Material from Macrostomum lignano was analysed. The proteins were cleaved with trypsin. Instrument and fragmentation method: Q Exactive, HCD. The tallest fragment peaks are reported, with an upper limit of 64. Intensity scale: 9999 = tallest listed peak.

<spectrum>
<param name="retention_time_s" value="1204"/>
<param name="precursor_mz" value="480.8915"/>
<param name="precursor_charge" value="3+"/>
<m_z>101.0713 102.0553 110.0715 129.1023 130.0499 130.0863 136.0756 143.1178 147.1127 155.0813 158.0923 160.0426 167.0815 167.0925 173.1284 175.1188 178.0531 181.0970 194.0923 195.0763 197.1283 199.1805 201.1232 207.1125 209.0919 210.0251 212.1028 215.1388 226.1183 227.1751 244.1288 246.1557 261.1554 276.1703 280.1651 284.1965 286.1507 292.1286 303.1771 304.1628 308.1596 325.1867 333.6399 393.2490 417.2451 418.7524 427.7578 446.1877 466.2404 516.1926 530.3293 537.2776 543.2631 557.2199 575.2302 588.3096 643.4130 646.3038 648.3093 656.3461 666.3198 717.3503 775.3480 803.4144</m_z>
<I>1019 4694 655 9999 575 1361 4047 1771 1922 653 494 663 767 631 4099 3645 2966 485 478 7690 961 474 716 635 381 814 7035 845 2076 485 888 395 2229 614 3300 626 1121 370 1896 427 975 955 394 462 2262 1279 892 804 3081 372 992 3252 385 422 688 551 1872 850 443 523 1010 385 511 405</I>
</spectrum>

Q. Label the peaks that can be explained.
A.
102.0553 Imm-E
173.1284 a2
136.0756 Imm-Y
175.1188 y1
537.2776 y4
466.2404 y3
303.1771 y2
286.1507 y2-NH3
101.0713 Imm-Q
666.3198 y5
646.3038 b6
446.1877 int. KSDD
201.1232 b2
775.3480 b7
158.0923 y1-NH3
648.3093 y5-H2O

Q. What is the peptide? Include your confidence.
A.
1) SLKSDDEEAYQR, probability 99%